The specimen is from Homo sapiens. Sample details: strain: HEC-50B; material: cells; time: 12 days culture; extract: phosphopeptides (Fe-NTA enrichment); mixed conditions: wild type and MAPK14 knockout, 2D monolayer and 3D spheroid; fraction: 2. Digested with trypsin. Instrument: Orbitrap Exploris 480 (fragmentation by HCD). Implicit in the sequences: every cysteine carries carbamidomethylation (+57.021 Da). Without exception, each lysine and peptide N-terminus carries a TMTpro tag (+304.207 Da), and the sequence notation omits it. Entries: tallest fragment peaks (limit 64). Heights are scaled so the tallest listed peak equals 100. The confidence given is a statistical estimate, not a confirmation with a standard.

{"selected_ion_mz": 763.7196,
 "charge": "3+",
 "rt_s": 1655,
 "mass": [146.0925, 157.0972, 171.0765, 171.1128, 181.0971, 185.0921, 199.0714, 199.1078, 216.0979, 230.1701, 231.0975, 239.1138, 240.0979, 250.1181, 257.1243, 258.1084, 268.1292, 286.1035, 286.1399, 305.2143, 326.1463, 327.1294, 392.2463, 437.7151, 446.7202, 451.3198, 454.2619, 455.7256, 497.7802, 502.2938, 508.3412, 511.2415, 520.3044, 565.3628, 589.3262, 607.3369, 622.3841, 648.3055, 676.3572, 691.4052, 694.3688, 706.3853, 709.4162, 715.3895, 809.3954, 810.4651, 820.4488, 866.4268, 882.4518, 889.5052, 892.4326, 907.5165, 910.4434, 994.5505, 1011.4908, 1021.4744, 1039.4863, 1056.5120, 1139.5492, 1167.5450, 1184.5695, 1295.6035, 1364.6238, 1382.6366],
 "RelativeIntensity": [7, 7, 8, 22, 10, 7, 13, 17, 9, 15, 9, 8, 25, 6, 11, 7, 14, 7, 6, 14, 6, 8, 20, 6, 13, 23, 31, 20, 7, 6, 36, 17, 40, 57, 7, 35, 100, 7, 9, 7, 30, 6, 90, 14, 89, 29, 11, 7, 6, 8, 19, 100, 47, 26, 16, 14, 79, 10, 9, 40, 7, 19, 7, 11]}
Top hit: SQSSDTEQQSPTSGGGK
Assignment confidence: 0.99
Mods: only the fixed ones
Calculated mass: 2288.1377 Da
Error: -0.3 ppm
Explained intensity: 86%
Bond coverage: 16 of 16
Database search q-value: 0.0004
Protein match: Eukaryotic translation initiation factor 4B (EIF4B, P23588)
Species: Homo sapiens
Peak annotations:
157.0972  int. SP-CO
171.1128  int. PT-CO
181.0971  int. PT-H2O
185.0921  int. SP
199.1078  int. PT
216.0979  int. QS
231.0975  int. TE
240.0979  int. EQ-H2O
257.1243  int. QQ
258.1084  int. EQ
268.1292  int. SPT-H2O
286.1399  int. SPT
305.2143  whole tag
392.2463  b1
451.3198  y1
454.2619  y7++
497.7802  y8++
502.2938  b2-H2O
508.3412  y2
520.3044  b2
565.3628  y3
589.3262  b3-H2O
607.3369  b3
622.3841  y4
676.3572  b4-H2O
691.4052  y5-H2O
694.3688  b4
709.4162  y5
809.3954  b5
810.4651  y6
882.4518  a6
889.5052  y7-H2O
892.4326  b6-H2O
907.5165  y7
910.4434  b6
994.5505  y8
1011.4908  a7
1021.4744  b7-H2O
1039.4863  b7
1139.5492  a8
1167.5450  b8
1295.6035  b9
1364.6238  b10-H2O
1382.6366  b10